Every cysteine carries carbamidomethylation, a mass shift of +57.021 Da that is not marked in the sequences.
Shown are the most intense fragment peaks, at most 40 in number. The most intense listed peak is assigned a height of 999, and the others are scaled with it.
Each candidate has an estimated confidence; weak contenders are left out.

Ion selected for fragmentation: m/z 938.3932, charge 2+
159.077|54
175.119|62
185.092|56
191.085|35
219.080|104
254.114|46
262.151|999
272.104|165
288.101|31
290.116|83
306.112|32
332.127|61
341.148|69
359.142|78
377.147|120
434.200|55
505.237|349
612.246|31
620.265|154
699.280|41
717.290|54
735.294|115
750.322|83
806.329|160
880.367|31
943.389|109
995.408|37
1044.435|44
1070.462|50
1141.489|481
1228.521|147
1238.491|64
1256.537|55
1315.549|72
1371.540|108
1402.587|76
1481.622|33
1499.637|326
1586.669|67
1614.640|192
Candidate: ASMSPSSSPTHADDAGDSR, probability 0.99
Formula: C72H114N24O33S | Calculated mass: 1874.7701 Da | Precursor error: +0.9 ppm | Intensity explained: 91% | Backbone bonds with an ion: 16 of 18 | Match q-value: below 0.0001 | From protein: Uncharacterized protein (LtaPh_1503300, A0A640KHI2) | Taxon: Leishmania tarentolae | Observed mass: 1874.772 Da | Order not shown by the fragments: A1-S2, G16-D17
Fragment matches:
159.077|54 "b2"
175.119|62 "y1"
185.092|56 "internal SP"
191.085|35 "internal SM-CO"
219.080|104 "internal SM"
254.114|46 "n/a"
262.151|999 "y2"
272.104|165 "b3-H2O"
288.101|31 "internal SMS-H2O"
290.116|83 "b3"
306.112|32 "internal SMS"
332.127|61 "n/a"
341.148|69 "n/a"
359.142|78 "b4-H2O"
377.147|120 "b4"
434.200|55 "y4"
505.237|349 "y5"
612.246|31 "n/a"
620.265|154 "y6"
699.280|41 "n/a"
717.290|54 "b8-H2O"
735.294|115 "b8"
750.322|83 "y15 2+"
806.329|160 "y8"
880.367|31 "n/a"
943.389|109 "y9"
995.408|37 "n/a"
1044.435|44 "y10"
1070.462|50 "b11"
1141.489|481 "b12"
1228.521|147 "y12"
1238.491|64 "n/a"
1256.537|55 "n/a"
1315.549|72 "y13"
1371.540|108 "b14"
1402.587|76 "y14"
1481.622|33 "n/a"
1499.637|326 "y15"
1586.669|67 "y16"
1614.640|192 "b17"

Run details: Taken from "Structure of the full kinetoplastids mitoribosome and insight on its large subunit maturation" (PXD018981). Organisms in this study: Leishmania tarentolae and Trypanosoma cruzi cruzi. The proteins were cleaved with trypsin. Spectra from Q Exactive, fragmentation method HCD.